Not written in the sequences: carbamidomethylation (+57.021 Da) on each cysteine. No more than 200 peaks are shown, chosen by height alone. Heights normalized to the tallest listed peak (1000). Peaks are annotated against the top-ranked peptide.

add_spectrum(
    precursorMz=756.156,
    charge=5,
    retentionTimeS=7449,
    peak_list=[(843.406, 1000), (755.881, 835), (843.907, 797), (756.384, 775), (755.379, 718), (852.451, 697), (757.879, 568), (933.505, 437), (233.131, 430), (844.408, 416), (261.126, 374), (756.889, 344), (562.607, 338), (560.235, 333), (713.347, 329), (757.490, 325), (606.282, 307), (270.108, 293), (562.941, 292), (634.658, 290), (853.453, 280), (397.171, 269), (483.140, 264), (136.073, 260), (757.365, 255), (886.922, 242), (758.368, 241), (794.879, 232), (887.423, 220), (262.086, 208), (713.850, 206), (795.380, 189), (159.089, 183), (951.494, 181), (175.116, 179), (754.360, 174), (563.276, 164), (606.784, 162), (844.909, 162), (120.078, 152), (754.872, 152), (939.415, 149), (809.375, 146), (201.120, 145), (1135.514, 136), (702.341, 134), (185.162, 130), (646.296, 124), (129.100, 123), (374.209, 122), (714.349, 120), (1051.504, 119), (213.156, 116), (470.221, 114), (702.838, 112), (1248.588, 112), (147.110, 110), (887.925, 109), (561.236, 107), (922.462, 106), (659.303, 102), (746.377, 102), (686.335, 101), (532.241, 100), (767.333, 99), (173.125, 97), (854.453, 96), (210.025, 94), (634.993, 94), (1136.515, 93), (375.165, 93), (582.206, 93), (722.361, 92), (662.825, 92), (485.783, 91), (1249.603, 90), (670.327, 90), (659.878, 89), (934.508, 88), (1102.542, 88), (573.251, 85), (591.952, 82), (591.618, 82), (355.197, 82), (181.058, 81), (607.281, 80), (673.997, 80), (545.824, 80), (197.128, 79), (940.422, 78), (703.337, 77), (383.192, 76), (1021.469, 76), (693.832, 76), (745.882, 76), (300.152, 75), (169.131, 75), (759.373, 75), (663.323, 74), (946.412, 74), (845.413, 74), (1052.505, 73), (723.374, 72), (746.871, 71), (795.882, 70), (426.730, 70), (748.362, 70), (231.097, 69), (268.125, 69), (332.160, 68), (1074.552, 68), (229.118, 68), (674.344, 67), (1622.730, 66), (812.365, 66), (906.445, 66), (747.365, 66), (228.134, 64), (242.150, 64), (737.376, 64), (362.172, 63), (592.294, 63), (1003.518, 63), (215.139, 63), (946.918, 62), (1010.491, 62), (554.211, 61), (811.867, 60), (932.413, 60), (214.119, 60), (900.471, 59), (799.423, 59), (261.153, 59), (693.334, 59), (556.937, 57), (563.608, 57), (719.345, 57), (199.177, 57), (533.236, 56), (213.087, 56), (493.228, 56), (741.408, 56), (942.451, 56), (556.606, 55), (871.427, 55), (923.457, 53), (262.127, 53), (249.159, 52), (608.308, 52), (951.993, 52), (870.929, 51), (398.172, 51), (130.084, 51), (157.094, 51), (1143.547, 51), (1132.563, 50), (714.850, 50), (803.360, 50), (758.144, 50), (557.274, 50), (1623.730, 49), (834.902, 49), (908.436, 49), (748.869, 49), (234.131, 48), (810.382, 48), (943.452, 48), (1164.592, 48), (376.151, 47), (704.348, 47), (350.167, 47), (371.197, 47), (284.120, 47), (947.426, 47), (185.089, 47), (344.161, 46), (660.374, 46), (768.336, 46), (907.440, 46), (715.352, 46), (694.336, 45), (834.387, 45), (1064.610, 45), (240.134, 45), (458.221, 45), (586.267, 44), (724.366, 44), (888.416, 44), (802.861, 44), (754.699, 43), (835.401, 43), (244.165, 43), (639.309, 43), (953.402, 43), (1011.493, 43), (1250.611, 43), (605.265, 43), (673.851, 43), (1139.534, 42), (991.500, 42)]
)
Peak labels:
ion	m/z
y1	175.116
y5^2+	371.197
y7^2+	493.228
y9^2+	606.282
y10^2+	662.825
y11^2+	713.347
y12^2+	794.879
y13^2+	843.406
y13^3+	562.607
y14^2+	886.922
y14^3+	591.618
b2	262.086
b3	375.165
b6	767.333
b13	1622.730
b13^2+	811.867
b16^2+	946.412
y5-NH3	724.366
y13-NH3^2+	834.902
b5-H2O	586.267
b6-CH4SO	703.337
b13-H2O^2+	802.861
b13-NH3^2+	803.360
internal-PGD	270.108
internal-M(ox)IT-H2O	344.161
internal-M(ox)IT	362.172
internal-PGDI	383.192
internal-PGDIS	470.221
imm Y	136.073
imm W	159.089
y13^3+ isotope	562.941
y13^3+ 2nd isotope	563.276
y13^3+ 3rd isotope	563.608
y14^3+ isotope	591.952
y9^2+ isotope	606.784
y9^2+ 2nd isotope	607.281
y10^2+ isotope	663.323
y11^2+ isotope	713.850
y11^2+ 2nd isotope	714.349
y11^2+ 3rd isotope	714.850
b6 isotope	768.336
y12^2+ isotope	795.380
y12^2+ 2nd isotope	795.882
b13^2+ isotope	812.365
y13-NH3^2+ isotope	835.401
y13^2+ isotope	843.907
y13^2+ 2nd isotope	844.408
y13^2+ 3rd isotope	844.909
y14^2+ isotope	887.423
y14^2+ 2nd isotope	887.925
b16^2+ isotope	946.918
b16^2+ 2nd isotope	947.426
b13 isotope	1623.730
Call: NM(ox)ITQYWPDRETAPGDISPYTIPEEDRHCIR [90%]
Formula: C163H246N46O54S2
Calculated monoisotopic mass: 3775.7359 Da
Explained intensity: 33%
Cleavages seen: 14 of 30
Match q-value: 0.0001
Source protein: Importin-7 (IPO7, O95373)
Protein positions: 62-92
Organism: Homo sapiens

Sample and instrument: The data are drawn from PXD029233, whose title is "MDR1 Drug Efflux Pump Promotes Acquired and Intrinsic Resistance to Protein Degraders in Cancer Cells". The sample was sourced from Homo sapiens. Sample conditions: strain: SUM159; material: cancer cells; resistance: MZ1-resistant; extract: total proteome. Peptides were produced with trypsin as the protease. The spectra were recorded with HCD fragmentation.